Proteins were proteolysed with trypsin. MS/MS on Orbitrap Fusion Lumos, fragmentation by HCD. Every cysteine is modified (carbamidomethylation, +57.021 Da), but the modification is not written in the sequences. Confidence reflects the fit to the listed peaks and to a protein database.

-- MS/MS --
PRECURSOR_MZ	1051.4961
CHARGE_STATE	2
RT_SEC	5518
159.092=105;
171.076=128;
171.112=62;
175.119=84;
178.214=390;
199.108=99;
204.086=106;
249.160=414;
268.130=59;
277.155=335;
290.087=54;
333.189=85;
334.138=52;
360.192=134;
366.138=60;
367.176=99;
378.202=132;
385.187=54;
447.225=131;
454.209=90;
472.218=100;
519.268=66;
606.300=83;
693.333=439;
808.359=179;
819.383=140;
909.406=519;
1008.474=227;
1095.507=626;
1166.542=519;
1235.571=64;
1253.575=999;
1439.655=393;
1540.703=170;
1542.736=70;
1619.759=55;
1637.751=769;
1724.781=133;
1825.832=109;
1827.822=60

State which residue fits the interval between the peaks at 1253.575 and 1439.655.
With a residue mass of 186.079, tryptophan (W) matches the gap of 186.080.

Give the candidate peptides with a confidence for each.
{"IYTSPTWSASVTDSSWSAR": "99%"}

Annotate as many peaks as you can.
175.119  y1
333.189  y3
519.268  y4
606.300  y5
693.333  y6
808.359  y7
909.406  y8
1008.474  y9
1095.507  y10
1166.542  y11
1253.575  y12
1439.655  y13
1540.703  y14
1637.751  y15
819.383  y15++
1724.781  y16
1825.832  y17
277.155  b2
378.202  b3
1235.571  y12-H2O
1619.759  y15-H2O
360.192  b3-H2O
447.225  b4-H2O
249.160  a2
171.112  PT-CO internal
199.108  PT internal
367.176  PTW-H2O internal
385.187  PTW internal
472.218  SPTW internal
159.092  immonium W